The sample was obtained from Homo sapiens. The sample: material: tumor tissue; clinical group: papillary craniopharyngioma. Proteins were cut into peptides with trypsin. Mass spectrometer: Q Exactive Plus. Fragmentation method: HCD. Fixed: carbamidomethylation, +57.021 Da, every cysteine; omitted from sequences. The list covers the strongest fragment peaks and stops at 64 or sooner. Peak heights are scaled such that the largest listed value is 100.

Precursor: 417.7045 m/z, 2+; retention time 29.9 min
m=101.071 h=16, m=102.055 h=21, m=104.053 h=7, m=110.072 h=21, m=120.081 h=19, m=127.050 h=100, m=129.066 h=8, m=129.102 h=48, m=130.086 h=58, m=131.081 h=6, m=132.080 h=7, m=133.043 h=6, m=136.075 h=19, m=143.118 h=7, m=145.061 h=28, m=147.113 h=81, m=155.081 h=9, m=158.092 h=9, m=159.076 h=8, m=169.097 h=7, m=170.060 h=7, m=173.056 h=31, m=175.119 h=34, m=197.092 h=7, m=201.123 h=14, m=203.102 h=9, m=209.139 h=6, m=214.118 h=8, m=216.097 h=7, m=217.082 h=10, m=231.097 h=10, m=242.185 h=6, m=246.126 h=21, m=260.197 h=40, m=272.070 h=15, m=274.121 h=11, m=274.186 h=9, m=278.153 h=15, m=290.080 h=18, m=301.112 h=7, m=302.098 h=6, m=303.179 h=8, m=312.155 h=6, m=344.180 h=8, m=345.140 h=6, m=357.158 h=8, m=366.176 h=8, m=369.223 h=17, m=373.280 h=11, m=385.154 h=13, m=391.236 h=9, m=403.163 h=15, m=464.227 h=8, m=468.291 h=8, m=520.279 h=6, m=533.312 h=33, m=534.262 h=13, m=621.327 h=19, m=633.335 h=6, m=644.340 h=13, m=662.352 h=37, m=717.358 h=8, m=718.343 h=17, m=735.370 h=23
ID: GDECILK
Confidence in the match: very strong
Modified residues: only the fixed ones; Theoretical neutral mass: 833.3953 Da; Cleavages seen: 5 of 6; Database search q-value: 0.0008; Protein: Desmoplakin (DSP, P15924); Species: Homo sapiens; Order taken from the database: G1-D2
Peak annotations: {"immonium E": 102.055, "y1-H2O": 129.102, "y1-NH3": 130.086, "immonium C(cam)": 133.043, "a2": 145.061, "y1": 147.113, "b2": 173.056, "y2-H2O": 242.185, "y2": 260.197, "b3": 302.098, "y3": 373.280, "int(ECI-H2O)": 385.154, "int(ECI)": 403.163, "y4": 533.312, "y5-H2O": 644.340, "y5": 662.352}